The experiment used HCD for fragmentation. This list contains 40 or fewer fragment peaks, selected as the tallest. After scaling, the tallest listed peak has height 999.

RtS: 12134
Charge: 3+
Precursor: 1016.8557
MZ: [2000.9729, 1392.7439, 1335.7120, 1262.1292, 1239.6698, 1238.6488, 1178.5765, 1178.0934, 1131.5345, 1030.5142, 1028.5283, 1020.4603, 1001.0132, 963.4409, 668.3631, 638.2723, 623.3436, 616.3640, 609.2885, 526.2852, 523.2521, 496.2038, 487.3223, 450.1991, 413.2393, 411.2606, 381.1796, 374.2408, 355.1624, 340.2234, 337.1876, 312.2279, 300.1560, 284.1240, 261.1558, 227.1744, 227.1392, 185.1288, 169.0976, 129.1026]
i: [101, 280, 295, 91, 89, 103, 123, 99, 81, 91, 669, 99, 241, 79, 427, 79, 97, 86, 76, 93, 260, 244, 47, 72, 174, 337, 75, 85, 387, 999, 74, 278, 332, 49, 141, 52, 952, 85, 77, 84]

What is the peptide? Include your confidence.
[Acetyl]-ALLADPAPAADPGPEDIGPPIPEADELLNK - high, 99%

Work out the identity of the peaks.
y(1)-H2O	129.1026
PA internal	169.0976
LA internal	185.1288
b(2)	227.1392
LL internal	227.1744
y(2)	261.1558
ADP internal	284.1240
LAD internal	300.1560
a(3)	312.2279
PAPA internal	337.1876
b(3)	340.2234
ADPA internal	355.1624
y(3)	374.2408
DPAP internal	381.1796
b(4)	411.2606
LLAD internal	413.2393
y(4)	487.3223
PGPED internal	496.2038
PAPAAD internal	523.2521
b(5)	526.2852
PGPEDI internal	609.2885
y(5)	616.3640
b(6)	623.3436
y(12)²⁺	668.3631
y(19)²⁺	1001.0132
y(9)	1028.5283
b(11)-H2O	1030.5142
y(23)²⁺	1178.0934
y(11)	1238.6488
y(25)²⁺	1262.1292
y(12)	1335.7120
y(13)	1392.7439

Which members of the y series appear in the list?
y2, y3, y4, y5, y9, y11, y12, y13, y19, y23 and y25.